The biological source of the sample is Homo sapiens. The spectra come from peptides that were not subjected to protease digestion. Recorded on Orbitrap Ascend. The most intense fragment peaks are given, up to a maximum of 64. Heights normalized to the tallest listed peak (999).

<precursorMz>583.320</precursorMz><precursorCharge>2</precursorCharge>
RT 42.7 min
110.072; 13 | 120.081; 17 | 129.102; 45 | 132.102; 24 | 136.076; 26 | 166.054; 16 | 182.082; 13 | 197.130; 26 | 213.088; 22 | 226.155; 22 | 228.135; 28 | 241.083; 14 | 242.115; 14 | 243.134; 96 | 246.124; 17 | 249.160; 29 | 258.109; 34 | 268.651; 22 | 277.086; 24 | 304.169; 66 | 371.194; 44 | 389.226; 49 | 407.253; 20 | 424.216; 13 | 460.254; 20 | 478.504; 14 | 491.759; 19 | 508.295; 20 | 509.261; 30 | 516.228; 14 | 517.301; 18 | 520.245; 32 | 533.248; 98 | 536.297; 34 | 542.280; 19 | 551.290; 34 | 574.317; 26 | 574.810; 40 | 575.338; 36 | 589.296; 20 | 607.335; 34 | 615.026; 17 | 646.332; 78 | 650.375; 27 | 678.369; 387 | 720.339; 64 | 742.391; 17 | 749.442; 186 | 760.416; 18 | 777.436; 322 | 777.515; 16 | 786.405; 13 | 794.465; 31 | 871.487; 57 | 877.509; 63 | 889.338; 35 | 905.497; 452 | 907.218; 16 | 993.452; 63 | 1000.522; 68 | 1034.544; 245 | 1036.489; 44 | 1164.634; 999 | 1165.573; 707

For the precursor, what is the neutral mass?
The neutral mass is 1164.625 Da, from (m/z − 1.00728) × 2.

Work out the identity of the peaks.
{"132.102": "y1 +L", "407.253": "b3 +RIH", "536.297": "b4 +E", "607.335": "b5 +A", "304.169": "b5^2+", "678.369": "b6 +A", "777.436": "b7 +V", "389.226": "b7^2+", "905.497": "b8 +Q", "1034.544": "b9 +E", "243.134": "y2-18", "371.194": "y3-18", "542.280": "y5-17", "760.416": "b7-17", "509.261": "b9-17^2+", "650.375": "a6", "749.442": "a7", "877.509": "a8", "574.317": "precursor-18^2+", "574.810": "precursor-17^2+", "110.072": "immonium H"}

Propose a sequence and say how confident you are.
RIHEAAVQEL [99%]
Probable second peptide in the scan: RNFDIPKEM[Oxidation] (2+), giving y1 166.054, y4 520.245, b4 533.248, b5 646.332, b7 871.487, b8 1000.522